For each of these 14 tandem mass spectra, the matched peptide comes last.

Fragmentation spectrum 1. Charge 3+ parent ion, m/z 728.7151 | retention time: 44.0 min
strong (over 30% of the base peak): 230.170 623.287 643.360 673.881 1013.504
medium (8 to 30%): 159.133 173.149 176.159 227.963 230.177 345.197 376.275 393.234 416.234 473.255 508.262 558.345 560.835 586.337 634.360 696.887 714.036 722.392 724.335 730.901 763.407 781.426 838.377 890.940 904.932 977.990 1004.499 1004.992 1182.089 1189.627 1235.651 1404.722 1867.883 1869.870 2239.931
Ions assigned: 376.28 is y1 +K[TMT6plex] | 634.36 is y3 +EE | 763.41 is y4 +E | 560.84 is y5 2+ +K[TMT6plex] | 673.88 is y7 2+ +PE | 730.90 is y8 2+ +N | 781.43 is y9 2+ +T | 393.23 is b1 +[TMT6plex]-Y | 508.26 is b2 +D | 623.29 is b3 +D | 724.34 is b4 +T | 838.38 is b5 +N | 904.93 is b11 2+ | 722.39 is y8-NH3 2+ | 230.17 is cleaved tag
Shortlist:
#1 [TMT6plex]-YDDTNPEK[TMT6plex]EEEK[TMT6plex], 0.99
Mods: a TMT 6/10/11-plex tag on the N-terminus, a TMT 6/10/11-plex tag on K8 and a TMT 6/10/11-plex tag on K12 | Precursor error: +1.5 ppm | Bond coverage: 9 of 11

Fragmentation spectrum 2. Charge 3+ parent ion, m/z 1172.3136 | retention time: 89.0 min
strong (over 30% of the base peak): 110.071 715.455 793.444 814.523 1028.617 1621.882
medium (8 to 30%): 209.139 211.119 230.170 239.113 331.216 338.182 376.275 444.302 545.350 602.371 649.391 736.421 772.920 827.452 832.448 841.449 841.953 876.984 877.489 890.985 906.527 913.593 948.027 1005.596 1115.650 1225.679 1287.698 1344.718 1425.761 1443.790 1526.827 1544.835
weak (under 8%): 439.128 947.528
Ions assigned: 376.28 is y1 +K[TMT6plex] | 649.39 is y3 +C[Carbamidomethyl]I | 736.42 is y4 +S | 793.44 is y5 +G | 906.53 is y6 +I | 1005.60 is y7 +V | 1225.68 is y9 +GY | 1425.76 is y11 +AE | 1621.88 is y13 +PV | 331.22 is b1 +[TMT6plex]-T | 444.30 is b2 +L | 545.35 is b3 +T | 602.37 is b4 +G | 715.46 is b5 +I | 814.52 is b6 +V | 913.59 is b7 +V | 1028.62 is b8 +D | 1115.65 is b9 +S | 1287.70 is b11 +GD | 1344.72 is b12 +G | 1443.79 is b13 +V | 1544.84 is b14 +T | 841.45 is b15 2+ +H | 890.99 is b16 2+ +V | 947.53 is b17 2+ +I | 1526.83 is b14-H2O | 832.45 is b15-H2O 2+ | 211.12 is int TH-CO | 239.11 is int TH | 338.18 is int VTH | 110.07 is immonium H | 230.17 is cleaved tag | 841.95 is b15 2+ isotope | 948.03 is b17 2+ isotope
Shortlist:
#1 [TMT6plex]-TLTGIVVDSGDGVTHVIPVAEGYVIGSC[Carbamidomethyl]IK[TMT6plex], 0.99
Mods: a TMT 6/10/11-plex tag on the N-terminus, carbamidomethylation on C28 and a TMT 6/10/11-plex tag on K30 | Precursor error: +0.9 ppm | Bond coverage: 24 of 29

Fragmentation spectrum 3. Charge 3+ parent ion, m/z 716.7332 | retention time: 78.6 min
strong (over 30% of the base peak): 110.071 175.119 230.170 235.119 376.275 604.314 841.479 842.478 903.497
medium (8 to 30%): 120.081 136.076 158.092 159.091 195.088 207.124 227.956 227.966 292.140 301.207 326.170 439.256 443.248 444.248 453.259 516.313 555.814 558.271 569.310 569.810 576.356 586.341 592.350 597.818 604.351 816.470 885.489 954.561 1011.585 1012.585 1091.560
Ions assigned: 175.12 is y1 +R | 516.31 is y4 +LLD | 841.48 is y7 +PLD | 954.56 is y8 +I | 1011.59 is y9 +G | 604.31 is b4 | 816.47 is b6 +IV | 903.50 is b7 +S | 569.31 is b9 2+ +PH | 597.82 is b10 2+ +G | 158.09 is y1-NH3 | 885.49 is b7-H2O | 195.09 is int HG | 207.12 is int PH-CO | 235.12 is int PH | 292.14 is int PHG | 326.17 is int PLD | 439.26 is int IPLD | 110.07 is immonium H | 230.17 is cleaved tag | 842.48 is y7 isotope
Shortlist:
#1 [TMT6plex]-GTTDIVSPHGIPLDLLDR, 0.90
Mods: a TMT 6/10/11-plex tag on the N-terminus | Precursor error: -0.5 ppm | Bond coverage: 8 of 17

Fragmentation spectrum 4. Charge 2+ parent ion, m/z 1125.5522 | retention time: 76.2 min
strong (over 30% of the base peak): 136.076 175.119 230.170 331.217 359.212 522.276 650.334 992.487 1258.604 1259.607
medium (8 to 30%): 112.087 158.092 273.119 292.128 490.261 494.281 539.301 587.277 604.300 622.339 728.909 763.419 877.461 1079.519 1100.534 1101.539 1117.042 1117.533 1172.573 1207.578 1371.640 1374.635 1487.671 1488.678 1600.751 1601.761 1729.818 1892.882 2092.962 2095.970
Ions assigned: 175.12 is y1 +R | 490.26 is y4 +SLD | 604.30 is y5 +N | 1100.53 is y9 | 1258.60 is y11 +SA | 1487.67 is y13 +ND | 1600.75 is y14 +L | 359.21 is b1 +[TMT6plex]-E | 522.28 is b2 +Y | 650.33 is b3 +Q | 763.42 is b4 +L | 877.46 is b5 +N | 992.49 is b6 +D | 1079.52 is b7 +S | 1207.58 is b9 +AG | 158.09 is y1-NH3 | 273.12 is y2-NH3 | 587.28 is y5-NH3 | 331.22 is a1 | 494.28 is a2 | 622.34 is a3 | 1117.04 is parent-NH3 2+ | 292.13 is int YQ | 112.09 is immonium R-NH3 | 136.08 is immonium Y | 230.17 is cleaved tag | 1101.54 is y9 isotope | 1259.61 is y11 isotope
Shortlist:
#1 [TMT6plex]-EYQLNDSAGYYLNSLDR, 0.99
Mods: a TMT 6/10/11-plex tag on the N-terminus | Precursor error: +4.2 ppm | Bond coverage: 12 of 16

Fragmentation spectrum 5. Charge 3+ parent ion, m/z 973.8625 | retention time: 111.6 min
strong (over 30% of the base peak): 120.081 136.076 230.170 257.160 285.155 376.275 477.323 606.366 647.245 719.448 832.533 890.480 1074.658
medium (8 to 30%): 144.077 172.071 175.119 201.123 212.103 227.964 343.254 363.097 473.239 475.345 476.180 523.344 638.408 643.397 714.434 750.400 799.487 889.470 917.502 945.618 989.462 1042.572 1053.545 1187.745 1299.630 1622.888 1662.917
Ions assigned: 376.28 is y1 +K[TMT6plex] | 523.34 is y2 +F | 799.49 is y4 +YL | 643.40 is b5 | 714.43 is b6 +A | 1042.57 is b9 +VND | 285.16 is int AVN | 473.24 is int DPFI | 120.08 is immonium F | 136.08 is immonium Y | 230.17 is cleaved tag
Shortlist:
#1 [TMT6plex]-GASVVAVNDPFIDVNYMVYLFK[TMT6plex], 0.90
Mods: a TMT 6/10/11-plex tag on the N-terminus and a TMT 6/10/11-plex tag on K22 | Precursor error: -0.0 ppm | Bond coverage: 6 of 21

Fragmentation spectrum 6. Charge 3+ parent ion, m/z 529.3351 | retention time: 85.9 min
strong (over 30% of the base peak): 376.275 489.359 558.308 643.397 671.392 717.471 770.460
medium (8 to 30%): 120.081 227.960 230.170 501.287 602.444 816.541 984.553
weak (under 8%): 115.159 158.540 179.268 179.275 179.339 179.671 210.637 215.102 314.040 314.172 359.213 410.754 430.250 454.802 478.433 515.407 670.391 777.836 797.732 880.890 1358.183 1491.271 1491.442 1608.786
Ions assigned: 376.28 is y1 +K[TMT6plex] | 489.36 is y2 +I | 602.44 is y3 +L | 717.47 is y4 +D | 816.54 is y5 +V | 359.21 is b1 +[TMT6plex]-E | 430.25 is b2 +A | 501.29 is b3 +A | 558.31 is b4 +G | 671.39 is b5 +I | 770.46 is b6 +V | 984.55 is b8 +VD | 643.40 is a5 | 215.10 is int VD | 314.17 is int VVD | 230.17 is cleaved tag
Shortlist:
#1 [TMT6plex]-EAAGIVVDLIK[TMT6plex], 0.99
Mods: a TMT 6/10/11-plex tag on the N-terminus and a TMT 6/10/11-plex tag on K11 | Precursor error: -1.4 ppm | Bond coverage: 10 of 10

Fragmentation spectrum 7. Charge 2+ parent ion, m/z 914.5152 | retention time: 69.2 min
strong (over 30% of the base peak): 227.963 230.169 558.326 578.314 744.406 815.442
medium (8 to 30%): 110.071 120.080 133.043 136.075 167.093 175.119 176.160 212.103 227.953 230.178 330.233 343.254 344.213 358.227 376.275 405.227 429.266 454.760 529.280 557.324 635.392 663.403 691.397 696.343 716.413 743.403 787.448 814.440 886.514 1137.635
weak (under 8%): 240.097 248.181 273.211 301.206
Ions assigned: 376.28 is y1 +K[TMT6plex] | 635.39 is y4 +TSA | 1137.64 is y8 | 358.23 is b1 +[TMT6plex]-Q | 578.31 is b3 +YG | 691.40 is b4 +I | 330.23 is a1 | 663.40 is a4 | 136.08 is immonium Y | 230.17 is cleaved tag
Shortlist:
#1 [TMT6plex]-QYGIPYIETSAK[TMT6plex], 0.90
Mods: a TMT 6/10/11-plex tag on the N-terminus and a TMT 6/10/11-plex tag on K12 | Precursor error: -1.4 ppm | Bond coverage: 5 of 11

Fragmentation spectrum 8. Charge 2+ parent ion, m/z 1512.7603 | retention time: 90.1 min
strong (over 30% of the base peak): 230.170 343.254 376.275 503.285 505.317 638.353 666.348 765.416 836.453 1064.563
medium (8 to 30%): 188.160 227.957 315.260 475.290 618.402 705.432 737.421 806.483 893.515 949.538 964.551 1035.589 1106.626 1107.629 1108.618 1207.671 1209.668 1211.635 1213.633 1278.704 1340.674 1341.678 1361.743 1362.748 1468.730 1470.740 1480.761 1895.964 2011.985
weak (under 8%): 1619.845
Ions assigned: 376.28 is y1 +K[TMT6plex] | 505.32 is y2 +E | 618.40 is y3 +L | 705.43 is y4 +S | 343.25 is b1 +[TMT6plex]-L | 503.29 is b2 +C[Carbamidomethyl] | 666.35 is b3 +Y | 765.42 is b4 +V | 836.45 is b5 +A | 949.54 is b6 +L | 1064.56 is b7 +D | 1211.64 is b8 +F | 1340.67 is b9 +E | 1468.73 is b10 +Q | 315.26 is a1 | 475.29 is a2 | 638.35 is a3 | 737.42 is a4 | 230.17 is cleaved tag | 1341.68 is b9 isotope
Shortlist:
#1 [TMT6plex]-LC[Carbamidomethyl]YVALDFEQEM[Oxidation]ATAASSSSLEK[TMT6plex], 0.90
Mods: a TMT 6/10/11-plex tag on the N-terminus, carbamidomethylation on C2, oxidation on M12 and a TMT 6/10/11-plex tag on K23 | Precursor error: +6.2 ppm | Bond coverage: 14 of 22

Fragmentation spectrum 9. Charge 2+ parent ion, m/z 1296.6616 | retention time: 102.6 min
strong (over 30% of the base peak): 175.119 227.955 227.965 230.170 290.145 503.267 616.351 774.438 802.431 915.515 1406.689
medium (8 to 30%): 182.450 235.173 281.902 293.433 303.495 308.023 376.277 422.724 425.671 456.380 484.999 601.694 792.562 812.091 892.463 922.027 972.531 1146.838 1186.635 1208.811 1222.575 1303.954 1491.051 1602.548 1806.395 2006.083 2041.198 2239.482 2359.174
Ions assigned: 175.12 is y1 +R | 290.15 is y2 +D | 1222.58 is y10 | 1406.69 is y12 +AL | 503.27 is b3 +[TMT6plex]-GTD | 616.35 is b4 +L | 802.43 is b5 +W | 915.52 is b6 +L | 972.53 is b7 +G | 1186.64 is b9 +VD | 774.44 is a5 | 230.17 is cleaved tag
Shortlist:
#1 [TMT6plex]-GTDLWLGVDALGLNIYEQDDR, 0.90
Mods: a TMT 6/10/11-plex tag on the N-terminus | Precursor error: +0.6 ppm | Bond coverage: 9 of 20

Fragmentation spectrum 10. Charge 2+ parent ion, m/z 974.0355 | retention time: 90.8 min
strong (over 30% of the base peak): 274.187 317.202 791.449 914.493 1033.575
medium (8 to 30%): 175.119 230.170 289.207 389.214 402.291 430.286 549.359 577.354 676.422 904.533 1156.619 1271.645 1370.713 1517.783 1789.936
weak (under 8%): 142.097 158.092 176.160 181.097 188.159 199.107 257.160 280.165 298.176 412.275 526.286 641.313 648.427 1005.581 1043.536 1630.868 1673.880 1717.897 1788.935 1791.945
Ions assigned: 175.12 is y1 +R | 274.19 is y2 +V | 389.21 is y3 +D | 914.49 is y8 | 1043.54 is y9 +E | 1156.62 is y10 +L | 1271.65 is y11 +D | 1370.71 is y12 +V | 1517.78 is y13 +F | 1630.87 is y14 +I | 317.20 is b1 +[TMT6plex]-S | 430.29 is b2 +I | 577.35 is b3 +F | 676.42 is b4 +V | 791.45 is b5 +D | 904.53 is b6 +L | 1033.58 is b7 +E | 1673.88 is b13 | 158.09 is y1-NH3 | 257.16 is y2-NH3 | 412.28 is b2-H2O | 289.21 is a1 | 402.29 is a2 | 549.36 is a3 | 648.43 is a4 | 1005.58 is a7 | 181.10 is int PT-H2O | 199.11 is int PT | 280.17 is int PTV-H2O | 298.18 is int PTV | 526.29 is int PTVID | 641.31 is int PTVIDD | 230.17 is cleaved tag
Shortlist:
#1 [TMT6plex]-SIFVDLEPTVIDDVR, 0.99
Mods: a TMT 6/10/11-plex tag on the N-terminus | Precursor error: +0.1 ppm | Bond coverage: 10 of 14

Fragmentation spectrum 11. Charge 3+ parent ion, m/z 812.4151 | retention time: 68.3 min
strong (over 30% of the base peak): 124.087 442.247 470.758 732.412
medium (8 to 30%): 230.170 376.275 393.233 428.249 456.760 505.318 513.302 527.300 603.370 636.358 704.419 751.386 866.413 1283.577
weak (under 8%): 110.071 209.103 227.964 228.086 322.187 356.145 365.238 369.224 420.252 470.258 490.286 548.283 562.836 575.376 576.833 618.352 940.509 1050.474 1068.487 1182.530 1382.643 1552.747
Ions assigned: 376.28 is y1 +K[TMT6plex] | 505.32 is y2 +E | 636.36 is y3 +M | 751.39 is y4 +D | 866.41 is y5 +D | 1068.49 is y6 +W[Oxidation] | 1182.53 is y7 +N | 1283.58 is y8 +T | 393.23 is b1 +[TMT6plex]-Y | 490.29 is b2 +P | 603.37 is b3 +I | 732.41 is b4 +E | 576.83 is b8 2+ | 618.35 is y3-H2O | 1050.47 is y6-H2O | 365.24 is a1 | 575.38 is a3 | 704.42 is a4 | 110.07 is immonium H | 230.17 is cleaved tag
Shortlist:
#1 [TMT6plex]-YPIEHGIITNW[Oxidation]DDMEK[TMT6plex], 0.99
Mods: a TMT 6/10/11-plex tag on the N-terminus, oxidation on W11 and a TMT 6/10/11-plex tag on K16 | Precursor error: -0.4 ppm | Bond coverage: 12 of 15

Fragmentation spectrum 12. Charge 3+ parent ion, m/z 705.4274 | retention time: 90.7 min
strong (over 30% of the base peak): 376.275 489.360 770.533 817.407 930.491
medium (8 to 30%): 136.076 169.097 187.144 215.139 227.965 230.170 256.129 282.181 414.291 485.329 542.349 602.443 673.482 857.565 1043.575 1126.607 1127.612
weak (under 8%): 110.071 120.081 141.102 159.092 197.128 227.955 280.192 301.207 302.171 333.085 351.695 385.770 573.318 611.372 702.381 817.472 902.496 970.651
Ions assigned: 376.28 is y1 +K[TMT6plex] | 489.36 is y2 +L | 602.44 is y3 +L | 673.48 is y4 +A | 770.53 is y5 +P | 385.77 is y5 2+ | 857.57 is y6 +S | 970.65 is y7 +I | 301.21 is b1 +[TMT6plex]-A | 414.29 is b2 +L | 485.33 is b3 +A | 542.35 is b4 +G | 702.38 is b5 +C[Carbamidomethyl] | 817.41 is b6 +D | 930.49 is b7 +L | 1043.58 is b8 +L | 1126.61 is b9-H2O | 902.50 is a7 | 141.10 is int PA-CO | 169.10 is int PA | 187.14 is int LT-CO | 197.13 is int LT-H2O | 215.14 is int LT | 256.13 is int SPA | 282.18 is int PAL | 302.17 is int TIS | 333.09 is int GC[Carbamidomethyl]D | 230.17 is cleaved tag | 1127.61 is b9-H2O isotope
Shortlist:
#1 [TMT6plex]-ALAGC[Carbamidomethyl]DLLTISPALLK[TMT6plex], 0.99
Mods: a TMT 6/10/11-plex tag on the N-terminus, carbamidomethylation on C5 and a TMT 6/10/11-plex tag on K16 | Precursor error: +0.8 ppm | Bond coverage: 15 of 15

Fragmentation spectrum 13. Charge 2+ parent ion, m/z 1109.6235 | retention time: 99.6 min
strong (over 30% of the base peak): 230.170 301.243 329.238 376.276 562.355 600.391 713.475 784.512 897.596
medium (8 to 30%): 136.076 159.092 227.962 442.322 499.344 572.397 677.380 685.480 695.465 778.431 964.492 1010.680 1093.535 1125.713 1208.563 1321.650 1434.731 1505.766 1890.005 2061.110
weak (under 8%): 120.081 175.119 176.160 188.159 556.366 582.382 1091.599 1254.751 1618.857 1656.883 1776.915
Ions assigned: 376.28 is y1 +K[TMT6plex] | 562.36 is y2 +W | 677.38 is y3 +D | 778.43 is y4 +T | 964.49 is y6 +GE | 1093.54 is y7 +E | 1208.56 is y8 +D | 1321.65 is y9 +I | 1434.73 is y10 +L | 1505.77 is y11 +A | 1618.86 is y12 +I | 1776.92 is y14 +GT | 1890.01 is y15 +L | 329.24 is b1 +[TMT6plex]-V | 442.32 is b2 +L | 499.34 is b3 +G | 600.39 is b4 +T | 713.48 is b5 +I | 784.51 is b6 +A | 897.60 is b7 +L | 1010.68 is b8 +I | 1125.71 is b9 +D | 1254.75 is b10 +E | 1656.88 is b14 | 582.38 is b4-H2O | 695.47 is b5-H2O | 301.24 is a1 | 572.40 is a4 | 685.48 is a5 | 159.09 is immonium W | 230.17 is cleaved tag
Shortlist:
#1 [TMT6plex]-VLGTIALIDEGETDWK[TMT6plex], 0.99
Mods: a TMT 6/10/11-plex tag on the N-terminus and a TMT 6/10/11-plex tag on K16 | Precursor error: +1.2 ppm | Bond coverage: 14 of 15

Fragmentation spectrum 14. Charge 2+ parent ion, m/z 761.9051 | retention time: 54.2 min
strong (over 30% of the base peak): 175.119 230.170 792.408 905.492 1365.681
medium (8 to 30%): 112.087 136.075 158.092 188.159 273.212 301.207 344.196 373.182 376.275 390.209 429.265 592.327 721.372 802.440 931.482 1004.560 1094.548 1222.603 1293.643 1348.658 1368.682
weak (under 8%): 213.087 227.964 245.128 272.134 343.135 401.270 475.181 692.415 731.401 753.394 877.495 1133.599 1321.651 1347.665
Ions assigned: 175.12 is y1 +R | 390.21 is y3 +TN | 731.40 is y6 +LVE | 802.44 is y7 +A | 931.48 is y8 +E | 1094.55 is y9 +Y | 1222.60 is y10 +Q | 301.21 is b1 +[TMT6plex]-A | 429.27 is b2 +Q | 592.33 is b3 +Y | 721.37 is b4 +E | 792.41 is b5 +A | 905.49 is b6 +L | 1004.56 is b7 +V | 1133.60 is b8 +E | 158.09 is y1-NH3 | 272.13 is y2-NH3 | 373.18 is y3-NH3 | 273.21 is a1 | 401.27 is a2 | 877.50 is a6 | 753.39 is parent-NH3 2+ | 112.09 is immonium R-NH3 | 136.08 is immonium Y | 230.17 is cleaved tag
Shortlist:
#1 [TMT6plex]-AQYEALVETNR, 0.99
Mods: a TMT 6/10/11-plex tag on the N-terminus | Precursor error: -2.2 ppm | Bond coverage: 9 of 10

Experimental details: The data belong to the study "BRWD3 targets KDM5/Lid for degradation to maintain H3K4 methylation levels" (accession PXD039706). The sample originates from Drosophila melanogaster. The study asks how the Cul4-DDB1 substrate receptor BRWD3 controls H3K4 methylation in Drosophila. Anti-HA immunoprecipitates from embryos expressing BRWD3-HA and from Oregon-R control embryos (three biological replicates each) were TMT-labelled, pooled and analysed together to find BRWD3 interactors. Sample conditions: material: embryos; time: 18-24 h after egg laying; extract: anti-HA immunoprecipitation; mixed conditions: BRWD3-HA IP and Oregon-R control IP, 3 replicates each. The digest was prepared with trypsin. The measurements used Orbitrap Fusion as the mass spectrometer and HCD for fragmentation.